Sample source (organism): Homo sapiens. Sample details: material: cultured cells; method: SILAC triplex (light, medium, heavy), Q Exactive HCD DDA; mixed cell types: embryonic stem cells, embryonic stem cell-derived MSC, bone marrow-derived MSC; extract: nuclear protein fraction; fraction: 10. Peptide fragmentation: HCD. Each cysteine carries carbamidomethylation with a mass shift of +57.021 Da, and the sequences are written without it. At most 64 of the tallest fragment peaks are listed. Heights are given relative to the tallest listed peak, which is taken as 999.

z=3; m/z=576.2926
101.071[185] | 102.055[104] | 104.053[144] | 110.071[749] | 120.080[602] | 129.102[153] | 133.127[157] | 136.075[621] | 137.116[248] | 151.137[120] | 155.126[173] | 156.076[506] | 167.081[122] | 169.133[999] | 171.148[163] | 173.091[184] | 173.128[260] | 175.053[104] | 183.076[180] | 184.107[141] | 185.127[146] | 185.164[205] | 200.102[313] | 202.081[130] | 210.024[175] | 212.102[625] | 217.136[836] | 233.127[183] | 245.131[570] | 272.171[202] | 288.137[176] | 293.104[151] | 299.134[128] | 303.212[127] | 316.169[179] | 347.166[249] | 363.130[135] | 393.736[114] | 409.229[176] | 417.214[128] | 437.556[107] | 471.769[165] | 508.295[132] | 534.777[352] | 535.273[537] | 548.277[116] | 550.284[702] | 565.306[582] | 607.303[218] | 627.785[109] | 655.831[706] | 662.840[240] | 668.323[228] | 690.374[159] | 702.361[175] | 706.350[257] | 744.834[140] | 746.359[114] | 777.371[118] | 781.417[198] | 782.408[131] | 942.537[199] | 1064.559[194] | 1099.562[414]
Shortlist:
- LMATPNPSNVHPALGAH | 99%
Molecular formula: C75H119N23O22S | Theoretical neutral mass: 1725.8621 Da | Error: -3.5 ppm | Explained intensity: 37% | Protein match: RNA-binding protein with multiple splicing 2 (RBPMS2, Q6ZRY4) | Residues: 117-133 | Organism: Homo sapiens | Observed mass: 1725.856 Da | Residues whose order the peaks leave open: L1-M2, P7-V10, P12-A16
Marked peaks:
156.076: y1
565.306: y6
702.361: y7
1099.562: y11
550.284: y11 2+
607.303: y12 2+
655.831: y13 2+
706.350: y14 2+
245.131: b2
316.169: b3
417.214: b4
217.136: a2
299.134: internal NPS
104.053: imm(M)
110.071: imm(H)